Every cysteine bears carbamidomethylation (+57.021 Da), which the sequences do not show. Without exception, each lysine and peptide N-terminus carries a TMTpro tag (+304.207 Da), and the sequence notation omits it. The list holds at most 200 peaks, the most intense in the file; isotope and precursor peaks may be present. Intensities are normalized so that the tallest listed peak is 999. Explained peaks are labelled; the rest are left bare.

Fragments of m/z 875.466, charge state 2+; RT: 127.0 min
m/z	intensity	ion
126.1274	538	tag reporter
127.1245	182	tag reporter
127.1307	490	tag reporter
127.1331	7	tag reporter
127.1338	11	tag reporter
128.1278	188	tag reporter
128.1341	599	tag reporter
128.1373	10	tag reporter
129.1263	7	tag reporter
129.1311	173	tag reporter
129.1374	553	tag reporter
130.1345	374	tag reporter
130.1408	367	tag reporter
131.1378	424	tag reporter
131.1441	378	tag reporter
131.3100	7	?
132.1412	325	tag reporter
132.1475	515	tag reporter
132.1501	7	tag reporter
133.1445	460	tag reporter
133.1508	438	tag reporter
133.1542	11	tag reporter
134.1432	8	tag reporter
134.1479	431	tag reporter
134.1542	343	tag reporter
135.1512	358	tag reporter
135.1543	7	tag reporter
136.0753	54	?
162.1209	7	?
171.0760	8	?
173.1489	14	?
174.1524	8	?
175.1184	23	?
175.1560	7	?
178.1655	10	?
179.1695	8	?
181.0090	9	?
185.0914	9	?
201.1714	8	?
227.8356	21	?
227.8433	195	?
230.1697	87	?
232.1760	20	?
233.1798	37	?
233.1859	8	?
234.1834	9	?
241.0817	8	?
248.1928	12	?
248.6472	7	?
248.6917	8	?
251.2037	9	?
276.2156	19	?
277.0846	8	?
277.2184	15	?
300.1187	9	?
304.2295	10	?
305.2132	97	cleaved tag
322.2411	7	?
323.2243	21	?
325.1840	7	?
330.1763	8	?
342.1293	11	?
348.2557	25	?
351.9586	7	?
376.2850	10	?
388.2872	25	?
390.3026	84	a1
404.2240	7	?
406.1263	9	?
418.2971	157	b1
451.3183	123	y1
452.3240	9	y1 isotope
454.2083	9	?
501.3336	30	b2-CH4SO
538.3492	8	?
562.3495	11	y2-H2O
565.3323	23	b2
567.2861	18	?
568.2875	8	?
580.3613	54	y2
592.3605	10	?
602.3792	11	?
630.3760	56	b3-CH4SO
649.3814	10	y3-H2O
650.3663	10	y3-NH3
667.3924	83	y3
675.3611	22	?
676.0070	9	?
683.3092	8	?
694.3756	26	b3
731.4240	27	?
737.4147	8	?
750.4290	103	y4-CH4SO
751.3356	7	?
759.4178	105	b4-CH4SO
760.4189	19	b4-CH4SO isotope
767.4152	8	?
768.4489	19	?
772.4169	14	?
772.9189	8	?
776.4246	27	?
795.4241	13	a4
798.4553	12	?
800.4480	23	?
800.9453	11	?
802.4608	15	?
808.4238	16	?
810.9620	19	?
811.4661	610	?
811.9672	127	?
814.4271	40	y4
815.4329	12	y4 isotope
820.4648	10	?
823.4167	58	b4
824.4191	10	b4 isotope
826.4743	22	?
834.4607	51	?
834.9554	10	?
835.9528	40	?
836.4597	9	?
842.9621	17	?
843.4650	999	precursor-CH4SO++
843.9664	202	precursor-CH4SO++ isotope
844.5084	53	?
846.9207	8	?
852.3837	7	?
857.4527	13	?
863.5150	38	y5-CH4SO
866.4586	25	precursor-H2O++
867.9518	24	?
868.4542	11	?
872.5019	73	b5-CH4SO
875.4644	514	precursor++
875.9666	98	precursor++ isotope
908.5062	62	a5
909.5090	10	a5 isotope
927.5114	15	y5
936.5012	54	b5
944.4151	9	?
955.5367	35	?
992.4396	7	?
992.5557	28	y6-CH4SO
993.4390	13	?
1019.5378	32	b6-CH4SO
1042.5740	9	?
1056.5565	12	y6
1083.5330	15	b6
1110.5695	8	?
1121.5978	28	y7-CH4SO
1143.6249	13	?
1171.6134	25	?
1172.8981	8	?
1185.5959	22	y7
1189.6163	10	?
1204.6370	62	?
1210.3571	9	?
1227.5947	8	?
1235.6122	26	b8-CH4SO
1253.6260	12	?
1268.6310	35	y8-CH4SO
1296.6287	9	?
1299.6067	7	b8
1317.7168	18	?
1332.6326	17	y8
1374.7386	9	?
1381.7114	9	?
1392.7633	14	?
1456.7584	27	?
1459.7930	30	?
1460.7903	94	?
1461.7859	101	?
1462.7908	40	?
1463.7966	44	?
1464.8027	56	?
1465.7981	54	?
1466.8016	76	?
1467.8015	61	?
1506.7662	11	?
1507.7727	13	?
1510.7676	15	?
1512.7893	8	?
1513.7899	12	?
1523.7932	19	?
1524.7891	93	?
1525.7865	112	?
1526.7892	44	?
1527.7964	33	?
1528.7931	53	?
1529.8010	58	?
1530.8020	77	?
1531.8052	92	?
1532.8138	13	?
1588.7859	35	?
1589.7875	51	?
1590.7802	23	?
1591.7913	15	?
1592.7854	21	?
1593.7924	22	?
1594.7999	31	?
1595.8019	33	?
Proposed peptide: LM(ox)EEIM(ox)SEK (confidence 90%)
Modifications: oxidation on M2 and oxidation on M6
Share of listed intensity explained: 73%
Bond coverage: 8 of 8
Taxon: Homo sapiens
Order not shown by the fragments: none

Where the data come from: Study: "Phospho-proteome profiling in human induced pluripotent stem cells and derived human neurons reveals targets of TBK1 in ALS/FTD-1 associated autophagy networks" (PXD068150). The sample analysed here came from Homo sapiens. The sample: method: TMTpro 18-plex, Orbitrap HCD MS2. Proteins were digested with trypsin. Frag. method: HCD.